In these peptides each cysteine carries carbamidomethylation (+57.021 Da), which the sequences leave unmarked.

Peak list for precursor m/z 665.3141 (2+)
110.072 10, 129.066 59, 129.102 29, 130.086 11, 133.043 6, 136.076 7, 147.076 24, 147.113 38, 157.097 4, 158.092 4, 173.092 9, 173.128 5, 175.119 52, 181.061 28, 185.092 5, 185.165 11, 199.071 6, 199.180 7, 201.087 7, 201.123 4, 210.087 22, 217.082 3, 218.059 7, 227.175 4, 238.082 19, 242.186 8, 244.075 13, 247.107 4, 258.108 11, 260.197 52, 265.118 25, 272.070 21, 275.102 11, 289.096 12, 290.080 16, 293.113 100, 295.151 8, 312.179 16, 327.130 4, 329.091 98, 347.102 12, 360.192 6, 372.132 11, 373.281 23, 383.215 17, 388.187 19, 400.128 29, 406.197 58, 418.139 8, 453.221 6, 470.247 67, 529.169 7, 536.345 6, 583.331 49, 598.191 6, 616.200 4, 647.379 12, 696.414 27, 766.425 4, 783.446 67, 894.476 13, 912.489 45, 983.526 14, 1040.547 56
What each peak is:
175.119  y1
312.179  y2
383.215  y3
470.247  y4
583.331  y5
696.414  y6
783.446  y7
912.489  y8
983.526  y9
1040.547  y10
290.080  b2
347.102  b3
418.139  b4
158.092  y1-NH3
295.151  y2-NH3
453.221  y4-NH3
766.425  y7-NH3
894.476  y8-H2O
272.070  b2-H2O
329.091  b3-H2O
400.128  b4-H2O
529.169  b5-H2O
616.200  b6-H2O
129.066  int GA
173.092  int AE-CO
173.128  int SL-CO
199.071  int ES-H2O
199.180  int LI-CO
201.087  int AE
201.123  int SL
217.082  int ES
218.059  int CG
227.175  int LI
258.108  int GAE
289.096  int CGA
110.072  imm H
133.043  imm C(cam)
Sequence: ECGAESLISAHR - 0.99
PTMs: only the fixed ones
Theoretical neutral mass: 1328.6143 Da
Matched intensity: 59%
Backbone bonds with an ion: 10 of 11
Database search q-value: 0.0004
Order not fixed by the main ion series: E1-C2

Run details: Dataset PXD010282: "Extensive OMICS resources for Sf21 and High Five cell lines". The study covers Spodoptera frugiperda and Trichoplusia ni. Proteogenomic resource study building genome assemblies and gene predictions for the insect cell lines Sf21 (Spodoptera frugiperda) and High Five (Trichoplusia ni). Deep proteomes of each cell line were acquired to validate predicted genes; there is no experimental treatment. Conditions of this sample: strain: Sf21; material: cells; extract: tryptic peptides, high pH reversed-phase prefractionated; method: MaxQuant Andromeda peak list, HCD FTMS. The peptides come from proteins digested with trypsin. Fragments with a clear isotope pattern were recalculated as singly charged ions.